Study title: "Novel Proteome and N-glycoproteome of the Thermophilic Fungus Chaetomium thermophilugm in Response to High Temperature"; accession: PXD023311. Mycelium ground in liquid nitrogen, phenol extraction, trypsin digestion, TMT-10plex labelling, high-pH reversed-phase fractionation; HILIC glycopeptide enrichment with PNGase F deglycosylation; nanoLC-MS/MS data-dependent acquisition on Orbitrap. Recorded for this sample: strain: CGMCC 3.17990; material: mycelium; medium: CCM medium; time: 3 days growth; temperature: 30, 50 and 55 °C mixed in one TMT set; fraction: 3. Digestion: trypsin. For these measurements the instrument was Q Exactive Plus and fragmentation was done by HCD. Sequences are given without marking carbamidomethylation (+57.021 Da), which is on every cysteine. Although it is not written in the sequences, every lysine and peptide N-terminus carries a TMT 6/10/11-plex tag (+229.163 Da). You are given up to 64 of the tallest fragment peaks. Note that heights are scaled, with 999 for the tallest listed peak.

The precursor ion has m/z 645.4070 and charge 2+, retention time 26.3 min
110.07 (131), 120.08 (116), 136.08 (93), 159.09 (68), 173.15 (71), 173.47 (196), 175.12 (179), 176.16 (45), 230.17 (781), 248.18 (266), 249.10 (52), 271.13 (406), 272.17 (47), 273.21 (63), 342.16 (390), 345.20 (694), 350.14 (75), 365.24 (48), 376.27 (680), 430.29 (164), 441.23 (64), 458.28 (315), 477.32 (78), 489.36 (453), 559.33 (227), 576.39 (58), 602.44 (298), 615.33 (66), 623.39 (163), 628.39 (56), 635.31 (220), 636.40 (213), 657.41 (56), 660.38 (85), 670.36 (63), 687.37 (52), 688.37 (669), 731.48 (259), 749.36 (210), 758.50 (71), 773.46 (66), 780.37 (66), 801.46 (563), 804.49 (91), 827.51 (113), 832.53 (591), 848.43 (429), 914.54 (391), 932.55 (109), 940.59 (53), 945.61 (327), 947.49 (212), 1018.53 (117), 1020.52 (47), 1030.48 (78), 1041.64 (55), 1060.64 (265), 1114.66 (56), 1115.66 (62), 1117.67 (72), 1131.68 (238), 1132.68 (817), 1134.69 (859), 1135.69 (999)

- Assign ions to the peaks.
  376.27 -> y1 +K; 489.36 -> y2 +L; 602.44 -> y3 +I; 731.48 -> y4 +E; 832.53 -> y5 +T; 945.61 -> y6 +I; 345.20 -> b1 +D; 458.28 -> b2 +I; 559.33 -> b3 +T; 688.37 -> b4 +E; 801.46 -> b5 +I; 914.54 -> b6 +L; 670.36 -> b4-18; 430.29 -> a2; 660.38 -> a4; 773.46 -> a5; 636.40 -> p-18^2+; 230.17 -> whole tag

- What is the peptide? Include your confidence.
  DITEILK (0.99)

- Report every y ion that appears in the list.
  y1, y2, y3, y4, y5 and y6.